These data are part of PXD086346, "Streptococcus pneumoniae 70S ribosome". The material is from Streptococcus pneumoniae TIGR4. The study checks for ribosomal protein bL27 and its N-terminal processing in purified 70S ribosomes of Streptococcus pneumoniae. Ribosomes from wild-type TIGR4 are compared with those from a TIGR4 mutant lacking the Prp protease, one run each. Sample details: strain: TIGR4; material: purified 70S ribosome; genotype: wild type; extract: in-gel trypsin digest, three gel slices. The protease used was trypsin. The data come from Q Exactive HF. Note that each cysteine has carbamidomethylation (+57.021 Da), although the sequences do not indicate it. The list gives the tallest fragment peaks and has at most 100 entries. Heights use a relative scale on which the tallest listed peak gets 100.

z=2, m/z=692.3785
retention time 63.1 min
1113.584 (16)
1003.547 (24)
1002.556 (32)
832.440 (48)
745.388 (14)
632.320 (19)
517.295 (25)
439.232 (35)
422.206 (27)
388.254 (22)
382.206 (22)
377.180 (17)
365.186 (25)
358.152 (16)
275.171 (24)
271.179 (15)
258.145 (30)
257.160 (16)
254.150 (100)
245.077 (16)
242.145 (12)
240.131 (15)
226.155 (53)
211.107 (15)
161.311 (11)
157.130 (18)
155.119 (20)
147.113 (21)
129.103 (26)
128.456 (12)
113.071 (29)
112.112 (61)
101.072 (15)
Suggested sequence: (+26.02)-INQGLSLDELQK
Match confidence: 90%
Close rivals: none
Modified residues: an acetaldehyde adduct on the N-terminus | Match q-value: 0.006 | Protein match: Cytoskeleton protein RodZ (rodZ, Q8DMX7) | Observed mass: 1382.742 Da | Residues whose order the peaks leave open: I1-N2, S6-L7
Annotated peaks: 147.113 = y1 | 275.171 = y2 | 388.254 = y3 | 517.295 = y4 | 632.320 = y5 | 832.440 = y7 | 1002.556 = y9 | 254.150 = b2 | 382.206 = b3 | 439.232 = b4 | 129.103 = y1-H2O | 257.160 = y2-H2O | 258.145 = y2-NH3 | 1113.584 = y10-NH3 | 365.186 = b3-NH3 | 422.206 = b4-NH3 | 112.112 = a1 | 226.155 = a2 | 245.077 = int. DE | 101.072 = imm. Q